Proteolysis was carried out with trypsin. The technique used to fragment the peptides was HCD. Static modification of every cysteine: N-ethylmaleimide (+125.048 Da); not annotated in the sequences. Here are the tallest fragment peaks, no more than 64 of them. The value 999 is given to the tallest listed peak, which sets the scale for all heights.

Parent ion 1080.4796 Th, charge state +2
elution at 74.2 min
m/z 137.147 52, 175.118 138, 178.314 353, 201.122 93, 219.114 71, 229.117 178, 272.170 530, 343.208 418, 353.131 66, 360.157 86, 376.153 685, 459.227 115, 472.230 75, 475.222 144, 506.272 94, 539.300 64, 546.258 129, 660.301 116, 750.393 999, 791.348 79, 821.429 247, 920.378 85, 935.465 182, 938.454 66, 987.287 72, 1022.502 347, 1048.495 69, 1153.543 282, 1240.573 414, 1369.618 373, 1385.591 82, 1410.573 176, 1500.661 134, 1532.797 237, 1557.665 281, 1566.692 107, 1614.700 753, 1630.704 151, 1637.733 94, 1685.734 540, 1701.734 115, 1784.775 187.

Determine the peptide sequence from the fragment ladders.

The 2+ precursor at m/z 1080.4796 corresponds to a neutral mass of 2158.945 Da.

y ions in order from the C-terminus, measured from water plus a proton (19.018):
y1 175.118: +156.100 = R
y2 272.170: +97.052 = P
y3 343.208: +71.038 = A
y4 506.272: +163.064 = Y
y6 750.393: +244.121 = a gap that fits F + P, or L/I + M (order open)
y7 821.429: +71.036 = A
y8 935.465: +114.036 = N
y9 1022.502: +87.037 = S
y10 1153.543: +131.041 = M
y11 1240.573: +87.030 = S
y12 1369.618: +129.045 = E
y13 1500.661: +131.043 = M
y14 1557.665: +57.004 = G
y15 1614.700: +57.035 = G
y16 1685.734: +71.034 = A
The last y ion falls 474.22 short of MH+, which corresponds to residues left unassigned

b ions in order from the N-terminus, measured from a proton (1.007):
b2 229.117: +228.110 = a gap that fits D + L/I, or E + V, or M + P (order open)
b3 376.153: +147.036 = M(+15.99)
b4 475.222: +99.069 = V
b5 546.258: +71.036 = A
b? 660.301: +114.043 = a mass that would fit N, or G + G
b? 791.348: +131.047 = M
b? 920.378: +129.030 = E
b? 1410.573: +490.195 = residues left unassigned

The steps fix [gap 228.110]M[Oxidation]VAGGMESMSNA[gap 244.121]YAPR, where a mass stands for residues that they leave open.

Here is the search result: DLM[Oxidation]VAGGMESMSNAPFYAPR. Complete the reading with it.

Gap 228.110 -> DL (228.111)
Gap 244.121 -> PF (244.121)
Whole peptide: calculated 2158.949 Da, measured 2158.945.

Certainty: confident
Fragment assignments: 750.393 y6, 1614.700 y15, 376.153 b3, 1685.734 y16, 272.170 y2, 343.208 y3, 1240.573 y11, 1369.618 y12, 1022.502 y9, 1153.543 y10, 1557.665 y14, 821.429 y7, 935.465 y8, 229.117 b2, 1410.573 b14, 475.222 b4, 175.118 y1, 1500.661 y13, 546.258 b5, 660.301 b7, 506.272 y4, 201.122 a2, 920.378 b9, 791.348 b8